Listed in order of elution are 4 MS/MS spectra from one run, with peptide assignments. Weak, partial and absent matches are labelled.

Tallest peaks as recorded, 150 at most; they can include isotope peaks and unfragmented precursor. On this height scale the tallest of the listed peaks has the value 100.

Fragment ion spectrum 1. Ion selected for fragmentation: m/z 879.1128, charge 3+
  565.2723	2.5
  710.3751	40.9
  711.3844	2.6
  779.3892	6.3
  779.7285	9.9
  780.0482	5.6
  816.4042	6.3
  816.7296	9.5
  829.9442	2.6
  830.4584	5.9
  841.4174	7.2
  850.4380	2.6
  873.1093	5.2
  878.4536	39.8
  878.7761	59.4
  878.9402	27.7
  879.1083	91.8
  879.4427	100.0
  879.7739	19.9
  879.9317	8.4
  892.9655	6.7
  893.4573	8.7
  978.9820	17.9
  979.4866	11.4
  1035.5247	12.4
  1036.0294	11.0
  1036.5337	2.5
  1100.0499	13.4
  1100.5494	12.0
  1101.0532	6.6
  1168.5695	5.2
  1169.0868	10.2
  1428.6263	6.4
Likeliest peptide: AVQHELGDSGNAPARPHFAEYLVR selected as M+1 (prob. 0.60)
Identified fragments: 565.2723: b5, 779.3892: y21³⁺, 779.7285: y21³⁺ isotope, 873.1093: parent-NH3³⁺, 878.7761: parent³⁺, 879.1083: parent³⁺ isotope, 879.4427: parent³⁺ 2nd isotope, 879.7739: parent³⁺ 3rd isotope, 892.9655: y16²⁺, 978.9820: y18²⁺, 979.4866: y18²⁺ isotope, 1035.5247: y19²⁺, 1036.0294: y19²⁺ isotope, 1036.5337: y19²⁺ 2nd isotope, 1100.0499: y20²⁺, 1100.5494: y20²⁺ isotope, 1101.0532: y20²⁺ 2nd isotope, 1168.5695: y21²⁺

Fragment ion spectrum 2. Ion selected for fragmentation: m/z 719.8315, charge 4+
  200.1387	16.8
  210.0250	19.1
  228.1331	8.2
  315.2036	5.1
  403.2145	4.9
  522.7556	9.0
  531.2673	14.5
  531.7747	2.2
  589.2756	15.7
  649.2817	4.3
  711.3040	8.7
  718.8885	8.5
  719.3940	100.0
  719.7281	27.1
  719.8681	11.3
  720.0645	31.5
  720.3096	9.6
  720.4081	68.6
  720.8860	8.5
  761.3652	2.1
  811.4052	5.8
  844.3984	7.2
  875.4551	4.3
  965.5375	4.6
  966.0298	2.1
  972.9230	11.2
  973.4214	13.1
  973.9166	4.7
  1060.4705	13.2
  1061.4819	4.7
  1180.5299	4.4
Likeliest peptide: ANQNLYGVAPYQETKGEEYMGEPMR selected as M+1 (prob. 0.60)
Identified fragments: 228.1331: int GVA, 403.2145: y3, 589.2756: y5, 761.3652: b7, 972.9230: y16²⁺, 973.4214: y16²⁺ isotope, 973.9166: y16²⁺ 2nd isotope

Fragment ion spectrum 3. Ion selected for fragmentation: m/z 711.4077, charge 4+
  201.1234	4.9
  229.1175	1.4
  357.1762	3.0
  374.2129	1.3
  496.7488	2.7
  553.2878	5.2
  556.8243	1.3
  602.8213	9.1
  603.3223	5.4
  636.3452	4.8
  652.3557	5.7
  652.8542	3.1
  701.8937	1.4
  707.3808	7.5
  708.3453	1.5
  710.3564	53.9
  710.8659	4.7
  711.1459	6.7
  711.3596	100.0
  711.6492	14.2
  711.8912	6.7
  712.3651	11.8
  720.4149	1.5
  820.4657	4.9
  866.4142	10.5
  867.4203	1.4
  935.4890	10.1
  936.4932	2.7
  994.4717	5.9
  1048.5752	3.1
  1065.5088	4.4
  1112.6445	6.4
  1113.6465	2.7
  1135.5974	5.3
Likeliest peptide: DLAGHVGRADLVVVAAGKPGLVKGEWVK selected as M+1 (prob. 0.90)
Formula: C129H213N37O35 | Bond coverage: 8 of 27
Identified fragments: 201.1234: a2, 229.1175: b2, 357.1762: b4, 496.7488: b10²⁺, 553.2878: b11²⁺, 556.8243: y10²⁺, 602.8213: b12²⁺, 603.3223: b12²⁺ isotope, 652.3557: b13²⁺, 652.8542: b13²⁺ isotope, 701.8937: b14²⁺, 720.4149: y14²⁺, 1112.6445: y10, 1113.6465: y10 isotope

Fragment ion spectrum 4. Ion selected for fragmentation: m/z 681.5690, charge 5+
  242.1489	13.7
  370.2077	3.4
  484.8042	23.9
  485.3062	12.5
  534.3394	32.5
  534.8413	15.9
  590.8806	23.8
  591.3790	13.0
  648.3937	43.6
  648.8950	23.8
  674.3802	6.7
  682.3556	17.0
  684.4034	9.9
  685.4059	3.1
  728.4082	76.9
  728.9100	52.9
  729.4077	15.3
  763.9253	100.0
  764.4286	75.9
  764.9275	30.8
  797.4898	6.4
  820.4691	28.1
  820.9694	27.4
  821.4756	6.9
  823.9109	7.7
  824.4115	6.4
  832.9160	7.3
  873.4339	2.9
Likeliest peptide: LQQVTQGLEAHLSDGSVIAC(+57.02)DLVVSAIGLRPR selected as M+1 (prob. 0.90)
Formula: C146H248N44O47S | Bond coverage: 10 of 31
Identified fragments: 242.1489: b2, 370.2077: b3, 484.8042: y9²⁺, 485.3062: y9²⁺ isotope, 534.3394: y10²⁺, 534.8413: y10²⁺ isotope, 590.8806: y11²⁺, 591.3790: y11²⁺ isotope, 648.3937: y12²⁺, 648.8950: y12²⁺ isotope, 728.4082: y13²⁺, 728.9100: y13²⁺ isotope, 729.4077: y13²⁺ 2nd isotope, 763.9253: y14²⁺, 764.4286: y14²⁺ isotope, 764.9275: y14²⁺ 2nd isotope, 820.4691: y15²⁺, 820.9694: y15²⁺ isotope, 821.4756: y15²⁺ 2nd isotope, 823.9109: b16-H2O²⁺, 824.4115: b16-H2O²⁺ isotope, 832.9160: b16²⁺

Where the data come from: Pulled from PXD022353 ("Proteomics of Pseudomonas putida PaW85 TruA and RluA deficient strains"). Sample origin: Pseudomonas putida KT2440. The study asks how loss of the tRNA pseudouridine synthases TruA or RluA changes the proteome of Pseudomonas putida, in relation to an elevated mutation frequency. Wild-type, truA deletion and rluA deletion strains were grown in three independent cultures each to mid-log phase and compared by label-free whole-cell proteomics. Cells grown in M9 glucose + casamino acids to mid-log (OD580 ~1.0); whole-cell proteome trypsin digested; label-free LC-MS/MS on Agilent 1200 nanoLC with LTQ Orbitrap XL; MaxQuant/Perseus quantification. Experimental condition: strain: PaW85 (KT2440 isogenic); material: whole cells; genotype: wild type; medium: M9 glucose + casamino acids; time: mid-log phase. Cleavage enzyme: trypsin. Tandem mass spectra were obtained on LTQ Orbitrap XL.